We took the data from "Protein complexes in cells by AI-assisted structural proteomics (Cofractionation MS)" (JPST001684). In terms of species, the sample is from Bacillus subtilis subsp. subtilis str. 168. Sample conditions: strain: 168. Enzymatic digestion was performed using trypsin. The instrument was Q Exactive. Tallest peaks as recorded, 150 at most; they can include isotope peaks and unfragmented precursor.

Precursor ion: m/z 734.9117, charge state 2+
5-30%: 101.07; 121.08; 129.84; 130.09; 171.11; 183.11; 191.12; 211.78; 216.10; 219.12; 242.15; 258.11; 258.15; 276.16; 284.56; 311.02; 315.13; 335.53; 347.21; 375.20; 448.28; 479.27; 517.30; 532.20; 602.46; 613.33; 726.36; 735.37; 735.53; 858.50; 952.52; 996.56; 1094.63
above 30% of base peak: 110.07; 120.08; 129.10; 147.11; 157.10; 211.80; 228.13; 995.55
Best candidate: GVAFVHDILLQEK, 99%
Molecular formula: C68H109N17O19 | Monoisotopic mass: 1467.8086 Da | Mass error: +0.2 ppm | Share of listed intensity explained: 76% | Species: Bacillus subtilis | Precursor neutral mass: 1467.809 Da
Identified fragments:
147.11 y1
276.16 y2
517.30 y4
858.50 y7
995.55 y8
1094.63 y9
157.10 b2
228.13 b3
375.20 b4
726.36 b7
952.52 b9
130.09 y1-NH3
258.15 y2-H2O
129.10 a2
347.21 a4
171.11 int(VA)
242.15 int(LQ)
101.07 imm Q
110.07 imm H
120.08 imm F
121.08 imm F M+1